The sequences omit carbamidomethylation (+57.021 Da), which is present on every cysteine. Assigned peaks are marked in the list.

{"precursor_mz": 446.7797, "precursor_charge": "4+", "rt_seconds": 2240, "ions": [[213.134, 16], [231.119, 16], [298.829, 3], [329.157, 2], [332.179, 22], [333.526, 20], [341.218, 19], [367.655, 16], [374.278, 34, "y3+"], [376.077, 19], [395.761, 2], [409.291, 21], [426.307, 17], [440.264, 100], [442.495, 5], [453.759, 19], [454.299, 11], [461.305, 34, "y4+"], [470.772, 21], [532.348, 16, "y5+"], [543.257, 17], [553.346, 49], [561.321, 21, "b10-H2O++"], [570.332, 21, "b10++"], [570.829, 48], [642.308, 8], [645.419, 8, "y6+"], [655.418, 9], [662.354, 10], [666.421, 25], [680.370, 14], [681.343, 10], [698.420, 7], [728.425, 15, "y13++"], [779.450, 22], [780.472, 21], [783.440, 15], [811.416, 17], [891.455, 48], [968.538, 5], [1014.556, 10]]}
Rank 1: SIKPLDRDTLLASVKK (0.90)
Error: +18.4 ppm; Backbone bonds with an ion: 5 of 15; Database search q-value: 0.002; Species: Chlamydomonas reinhardtii; Order not fixed by the main ion series: S1-K3, P4-L10, V14-K16

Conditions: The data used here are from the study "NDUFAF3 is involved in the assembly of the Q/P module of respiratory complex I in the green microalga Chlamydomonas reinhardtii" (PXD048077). Source species: Chlamydomonas reinhardtii. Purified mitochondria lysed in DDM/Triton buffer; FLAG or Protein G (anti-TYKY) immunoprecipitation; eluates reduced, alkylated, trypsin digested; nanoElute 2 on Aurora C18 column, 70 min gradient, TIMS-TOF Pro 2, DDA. The sample: material: purified mitochondria; extract: immunoprecipitation eluate. Enzyme used for proteolysis: trypsin. Instrument of acquisition: Q Exactive.